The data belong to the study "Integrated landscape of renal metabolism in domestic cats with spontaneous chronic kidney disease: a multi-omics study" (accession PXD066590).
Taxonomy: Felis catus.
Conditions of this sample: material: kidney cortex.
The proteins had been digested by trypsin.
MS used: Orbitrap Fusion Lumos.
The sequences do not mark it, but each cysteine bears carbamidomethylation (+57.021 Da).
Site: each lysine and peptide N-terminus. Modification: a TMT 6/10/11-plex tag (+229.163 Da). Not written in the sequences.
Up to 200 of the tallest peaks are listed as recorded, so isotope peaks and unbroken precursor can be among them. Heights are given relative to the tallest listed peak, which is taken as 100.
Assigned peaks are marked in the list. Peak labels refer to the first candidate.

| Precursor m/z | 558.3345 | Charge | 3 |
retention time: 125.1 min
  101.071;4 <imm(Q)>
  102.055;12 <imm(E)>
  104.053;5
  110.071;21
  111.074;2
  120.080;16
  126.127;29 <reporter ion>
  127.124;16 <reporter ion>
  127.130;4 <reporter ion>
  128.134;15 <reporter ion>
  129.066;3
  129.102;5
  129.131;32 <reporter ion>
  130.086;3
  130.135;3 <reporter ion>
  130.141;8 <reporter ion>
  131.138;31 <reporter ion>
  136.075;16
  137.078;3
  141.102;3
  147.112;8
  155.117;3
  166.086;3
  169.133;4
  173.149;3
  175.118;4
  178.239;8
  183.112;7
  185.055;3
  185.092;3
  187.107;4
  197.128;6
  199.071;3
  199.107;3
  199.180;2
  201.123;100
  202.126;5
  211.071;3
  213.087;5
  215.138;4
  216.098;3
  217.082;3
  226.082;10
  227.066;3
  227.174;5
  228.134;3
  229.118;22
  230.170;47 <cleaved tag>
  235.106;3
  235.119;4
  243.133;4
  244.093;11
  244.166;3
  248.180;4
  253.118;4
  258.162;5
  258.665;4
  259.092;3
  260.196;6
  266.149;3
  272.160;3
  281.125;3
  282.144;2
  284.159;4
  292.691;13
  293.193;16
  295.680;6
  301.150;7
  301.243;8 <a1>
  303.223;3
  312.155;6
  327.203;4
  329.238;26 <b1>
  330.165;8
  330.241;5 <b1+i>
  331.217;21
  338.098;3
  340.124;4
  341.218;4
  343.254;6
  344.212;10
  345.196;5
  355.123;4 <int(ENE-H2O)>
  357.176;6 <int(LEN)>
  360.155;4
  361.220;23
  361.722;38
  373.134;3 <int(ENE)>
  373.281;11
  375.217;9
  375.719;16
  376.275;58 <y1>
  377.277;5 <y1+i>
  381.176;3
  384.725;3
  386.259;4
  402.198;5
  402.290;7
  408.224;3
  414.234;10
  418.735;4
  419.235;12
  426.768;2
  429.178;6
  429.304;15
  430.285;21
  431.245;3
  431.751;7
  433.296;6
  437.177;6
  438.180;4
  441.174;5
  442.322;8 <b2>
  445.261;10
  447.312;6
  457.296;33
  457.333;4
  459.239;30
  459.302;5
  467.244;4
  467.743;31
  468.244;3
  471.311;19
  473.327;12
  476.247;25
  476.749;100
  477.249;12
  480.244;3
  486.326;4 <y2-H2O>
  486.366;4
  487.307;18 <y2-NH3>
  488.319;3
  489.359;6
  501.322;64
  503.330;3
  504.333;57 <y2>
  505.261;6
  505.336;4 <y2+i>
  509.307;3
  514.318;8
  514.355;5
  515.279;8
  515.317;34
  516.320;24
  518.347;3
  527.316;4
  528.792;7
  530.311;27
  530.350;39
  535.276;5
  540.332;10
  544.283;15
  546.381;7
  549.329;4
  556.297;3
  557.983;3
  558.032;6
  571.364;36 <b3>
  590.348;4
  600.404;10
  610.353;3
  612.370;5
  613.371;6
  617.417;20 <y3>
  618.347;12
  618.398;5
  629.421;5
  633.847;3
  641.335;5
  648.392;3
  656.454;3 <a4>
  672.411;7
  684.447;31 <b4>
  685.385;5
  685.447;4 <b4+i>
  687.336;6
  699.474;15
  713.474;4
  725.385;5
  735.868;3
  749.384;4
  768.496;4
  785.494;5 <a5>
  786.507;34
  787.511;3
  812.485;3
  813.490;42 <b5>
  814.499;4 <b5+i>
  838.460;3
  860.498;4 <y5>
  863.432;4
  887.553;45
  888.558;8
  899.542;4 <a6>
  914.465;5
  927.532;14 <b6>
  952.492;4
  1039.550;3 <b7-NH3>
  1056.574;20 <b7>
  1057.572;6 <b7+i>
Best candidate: VLELENELQK
P(correct): 99%
Other candidates: none
Modified residues: only the fixed ones | Formula: C69[13C]8H131N15[15N]2O23 | Theoretical neutral mass: 1671.9813 Da | Precursor error: +0.2 ppm | Share of listed intensity explained: 28% | Bonds covered: 9 of 9 | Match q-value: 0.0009 | Measured neutral mass: 1671.982 Da | Order taken from the database: none